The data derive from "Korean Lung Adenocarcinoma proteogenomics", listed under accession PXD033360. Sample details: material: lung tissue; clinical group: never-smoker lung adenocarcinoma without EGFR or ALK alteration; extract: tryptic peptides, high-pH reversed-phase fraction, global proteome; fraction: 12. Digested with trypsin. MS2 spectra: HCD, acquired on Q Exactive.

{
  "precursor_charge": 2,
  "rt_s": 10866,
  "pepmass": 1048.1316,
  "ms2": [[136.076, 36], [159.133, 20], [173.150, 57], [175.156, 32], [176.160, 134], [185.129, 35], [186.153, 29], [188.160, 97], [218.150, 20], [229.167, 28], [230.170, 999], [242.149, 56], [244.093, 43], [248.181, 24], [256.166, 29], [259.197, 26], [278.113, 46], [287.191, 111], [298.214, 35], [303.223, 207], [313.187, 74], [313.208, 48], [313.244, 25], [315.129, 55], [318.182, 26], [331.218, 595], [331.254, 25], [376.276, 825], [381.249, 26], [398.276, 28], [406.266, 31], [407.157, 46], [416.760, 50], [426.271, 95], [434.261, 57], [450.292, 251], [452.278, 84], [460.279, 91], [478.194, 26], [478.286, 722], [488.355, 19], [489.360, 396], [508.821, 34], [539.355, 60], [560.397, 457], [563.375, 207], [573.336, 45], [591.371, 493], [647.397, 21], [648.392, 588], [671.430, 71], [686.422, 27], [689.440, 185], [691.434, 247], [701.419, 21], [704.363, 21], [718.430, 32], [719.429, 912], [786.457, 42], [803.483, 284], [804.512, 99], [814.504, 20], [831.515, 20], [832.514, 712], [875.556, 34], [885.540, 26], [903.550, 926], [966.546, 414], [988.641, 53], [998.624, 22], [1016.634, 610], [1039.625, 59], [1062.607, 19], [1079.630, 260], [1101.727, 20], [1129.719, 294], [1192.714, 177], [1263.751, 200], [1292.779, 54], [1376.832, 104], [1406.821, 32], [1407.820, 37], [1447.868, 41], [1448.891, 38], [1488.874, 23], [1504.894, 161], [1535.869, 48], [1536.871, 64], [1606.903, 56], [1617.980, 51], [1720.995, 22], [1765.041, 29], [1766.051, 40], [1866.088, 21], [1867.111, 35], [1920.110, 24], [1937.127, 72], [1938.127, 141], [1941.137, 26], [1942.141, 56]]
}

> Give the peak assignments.
- 376.276: y1
- 489.360: y2
- 560.397: y3
- 689.440: y4
- 803.483: y5
- 966.546: y6
- 1079.630: y7
- 1192.714: y8
- 1263.751: y9
- 1376.832: y10
- 1447.868: y11
- 1504.894: y12
- 1617.980: y13
- 1765.041: y14
- 331.218: b1
- 478.286: b2
- 591.371: b3
- 648.392: b4
- 719.429: b5
- 832.514: b6
- 903.550: b7
- 1016.634: b8
- 1129.719: b9
- 1292.779: b10
- 1406.821: b11
- 1535.869: b12
- 1606.903: b13
- 671.430: y4-H2O
- 786.457: y5-NH3
- 1062.607: y7-NH3
- 460.279: b2-H2O
- 701.419: b5-H2O
- 814.504: b6-H2O
- 885.540: b7-H2O
- 998.624: b8-H2O
- 303.223: a1
- 450.292: a2
- 563.375: a3
- 691.434: a5
- 875.556: a7
- 988.641: a8
- 1101.727: a9
- 1039.625: prec-NH3²⁺
- 185.129: int(AL)
- 242.149: int(LGA)
- 244.093: int(NE)
- 256.166: int(ALA)
- 278.113: int(YN)
- 298.214: int(LAL)
- 313.187: int(GALA)
- 315.129: int(NEA)
- 318.182: int(FLG)
- 407.157: int(YNE)
- 478.194: int(YNEA)
- 136.076: immonium Y
- 230.170: intact tag
- 1407.820: b11 M+1
- 1536.871: b12 M+1
- 1766.051: y14 M+1

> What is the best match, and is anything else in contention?
(tmt)-TFLGALALIYNEALK(tmt)
Match probability: 0.99

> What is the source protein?
Protein S100-A6 (S100A6, P06703), residues 75 to 89.